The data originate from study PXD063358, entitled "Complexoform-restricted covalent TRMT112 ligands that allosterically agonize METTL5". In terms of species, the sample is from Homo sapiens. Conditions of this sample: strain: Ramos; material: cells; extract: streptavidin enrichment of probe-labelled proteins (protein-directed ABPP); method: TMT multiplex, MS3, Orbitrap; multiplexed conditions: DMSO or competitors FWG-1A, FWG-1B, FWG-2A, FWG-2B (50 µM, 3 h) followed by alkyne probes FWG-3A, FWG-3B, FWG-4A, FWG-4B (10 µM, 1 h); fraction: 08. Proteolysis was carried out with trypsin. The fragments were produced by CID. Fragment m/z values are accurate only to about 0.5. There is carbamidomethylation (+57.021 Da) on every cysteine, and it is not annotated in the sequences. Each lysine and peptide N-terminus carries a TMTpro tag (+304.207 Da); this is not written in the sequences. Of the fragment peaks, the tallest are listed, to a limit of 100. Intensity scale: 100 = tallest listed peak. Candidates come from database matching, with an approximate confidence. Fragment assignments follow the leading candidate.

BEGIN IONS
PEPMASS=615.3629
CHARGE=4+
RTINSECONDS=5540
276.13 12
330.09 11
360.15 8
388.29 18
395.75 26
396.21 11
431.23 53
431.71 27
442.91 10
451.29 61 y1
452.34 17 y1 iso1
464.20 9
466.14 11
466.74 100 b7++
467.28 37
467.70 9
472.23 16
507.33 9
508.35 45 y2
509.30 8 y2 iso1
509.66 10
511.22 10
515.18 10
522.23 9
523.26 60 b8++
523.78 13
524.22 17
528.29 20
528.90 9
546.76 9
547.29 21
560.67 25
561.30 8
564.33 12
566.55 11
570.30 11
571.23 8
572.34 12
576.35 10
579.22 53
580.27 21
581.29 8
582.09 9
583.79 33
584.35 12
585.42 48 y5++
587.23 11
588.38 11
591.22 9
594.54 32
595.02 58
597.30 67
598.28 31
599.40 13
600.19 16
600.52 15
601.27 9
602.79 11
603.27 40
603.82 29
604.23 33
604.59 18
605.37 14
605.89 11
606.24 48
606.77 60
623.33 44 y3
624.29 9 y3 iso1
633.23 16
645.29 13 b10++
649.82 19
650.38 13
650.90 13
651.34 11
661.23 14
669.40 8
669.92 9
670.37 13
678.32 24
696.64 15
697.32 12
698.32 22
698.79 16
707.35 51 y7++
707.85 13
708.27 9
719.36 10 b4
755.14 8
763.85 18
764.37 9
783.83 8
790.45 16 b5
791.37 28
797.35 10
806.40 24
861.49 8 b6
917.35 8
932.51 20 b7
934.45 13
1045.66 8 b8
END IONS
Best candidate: LTSLAAALDENKDGK, confident
Modified residues: only the fixed ones
Calculated monoisotopic mass: 2457.4260 Da
Explained intensity: 25%
Species: Homo sapiens
Neutral mass: 2457.422 Da
Order not shown by the fragments: L1-L4, D9-E10, N11-K12